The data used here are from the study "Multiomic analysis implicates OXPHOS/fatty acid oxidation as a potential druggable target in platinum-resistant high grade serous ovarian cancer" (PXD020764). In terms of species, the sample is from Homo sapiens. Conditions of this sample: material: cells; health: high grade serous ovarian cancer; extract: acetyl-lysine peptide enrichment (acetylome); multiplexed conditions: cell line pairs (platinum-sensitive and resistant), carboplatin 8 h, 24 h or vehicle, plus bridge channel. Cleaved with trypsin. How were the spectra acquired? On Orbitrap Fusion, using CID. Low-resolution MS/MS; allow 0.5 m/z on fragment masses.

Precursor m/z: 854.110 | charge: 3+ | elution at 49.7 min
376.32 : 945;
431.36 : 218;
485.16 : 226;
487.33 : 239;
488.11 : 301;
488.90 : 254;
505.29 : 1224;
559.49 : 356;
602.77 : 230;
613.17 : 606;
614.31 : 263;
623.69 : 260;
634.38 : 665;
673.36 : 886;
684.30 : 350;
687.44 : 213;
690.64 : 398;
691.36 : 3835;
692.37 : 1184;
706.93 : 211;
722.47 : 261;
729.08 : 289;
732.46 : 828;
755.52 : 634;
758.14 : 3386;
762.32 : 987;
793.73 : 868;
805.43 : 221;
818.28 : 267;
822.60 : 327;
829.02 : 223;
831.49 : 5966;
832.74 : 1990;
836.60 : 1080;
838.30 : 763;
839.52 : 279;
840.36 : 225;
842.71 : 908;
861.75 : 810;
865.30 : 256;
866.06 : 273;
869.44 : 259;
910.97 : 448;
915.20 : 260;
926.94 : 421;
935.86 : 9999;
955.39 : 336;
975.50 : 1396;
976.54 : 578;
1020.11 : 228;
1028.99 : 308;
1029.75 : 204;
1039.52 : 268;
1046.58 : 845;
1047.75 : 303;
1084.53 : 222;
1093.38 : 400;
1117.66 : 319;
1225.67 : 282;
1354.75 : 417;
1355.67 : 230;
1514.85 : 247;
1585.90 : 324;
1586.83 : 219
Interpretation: (+229.16)-SQSSIVPEEEQAANK(+42.01)GEEK(+229.16), probability 99%
Monoisotopic mass: 2559.3070 Da; Bonds covered: 10 of 18; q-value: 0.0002; Species: Homo sapiens
Peak assignments:
376.32 : 945 "y1";
431.36 : 218 "y5^2+";
485.16 : 226 "?";
487.33 : 239 "y2-H2O";
488.11 : 301 "?";
488.90 : 254 "?";
505.29 : 1224 "y2";
559.49 : 356 "y8^2+";
602.77 : 230 "?";
613.17 : 606 "?";
614.31 : 263 "?";
623.69 : 260 "?";
634.38 : 665 "y3";
673.36 : 886 "y4-H2O";
684.30 : 350 "?";
687.44 : 213 "?";
690.64 : 398 "?";
691.36 : 3835 "y4";
692.37 : 1184 "y4 13C";
706.93 : 211 "?";
722.47 : 261 "b11^2+";
729.08 : 289 "?";
732.46 : 828 "b5";
755.52 : 634 "?";
758.14 : 3386 "b12^2+";
762.32 : 987 "?";
793.73 : 868 "b13^2+";
805.43 : 221 "?";
818.28 : 267 "?";
822.60 : 327 "?";
829.02 : 223 "?";
831.49 : 5966 "b6";
832.74 : 1990 "?";
836.60 : 1080 "?";
838.30 : 763 "?";
839.52 : 279 "?";
840.36 : 225 "?";
842.71 : 908 "?";
861.75 : 810 "?";
865.30 : 256 "?";
866.06 : 273 "?";
869.44 : 259 "?";
910.97 : 448 "?";
915.20 : 260 "y14^2+";
926.94 : 421 "?";
935.86 : 9999 "b15^2+";
955.39 : 336 "?";
975.50 : 1396 "y6";
976.54 : 578 "y6 13C";
1020.11 : 228 "?";
1028.99 : 308 "?";
1029.75 : 204 "?";
1039.52 : 268 "b8-H2O";
1046.58 : 845 "y7";
1047.75 : 303 "y7 13C";
1084.53 : 222 "?";
1093.38 : 400 "?";
1117.66 : 319 "y8";
1225.67 : 282 "?";
1354.75 : 417 "?";
1355.67 : 230 "?";
1514.85 : 247 "b12";
1585.90 : 324 "b13";
1586.83 : 219 "b13 13C"